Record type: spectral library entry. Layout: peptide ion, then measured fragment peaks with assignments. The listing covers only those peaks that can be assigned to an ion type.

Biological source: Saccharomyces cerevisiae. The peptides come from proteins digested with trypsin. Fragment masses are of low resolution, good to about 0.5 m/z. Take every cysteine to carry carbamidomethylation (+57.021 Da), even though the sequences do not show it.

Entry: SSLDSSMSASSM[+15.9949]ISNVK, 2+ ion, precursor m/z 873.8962
(360.3, 16.7) y3
(385.2, 18.8) b4-H2O
(403.2, 100.0) b4
(404.2, 15.4) b4+i
(447.3, 98.3) y4
(448.3, 33.9) y4+i
(472.2, 50.0) b5-H2O
(490.3, 55.4) b5
(559.3, 33.5) b6-H2O
(560.4, 31.4) y5
(577.3, 20.7) b6
(690.3, 33.3) b7-H2O
(707.4, 21.9) y6
(708.3, 40.9) b7
(709.3, 11.8) b7+i
(794.4, 36.6) y7
(795.4, 27.3) b8
(848.4, 25.1) b9-H2O
(864.9, 61.8) precursor-H2O²⁺
(881.5, 81.4) y8
(952.5, 27.3) y9
(1039.5, 38.8) y10
(1040.5, 41.9) b11
(1041.5, 18.1) b11+i
(1344.6, 16.1) y13
How sure: 0.99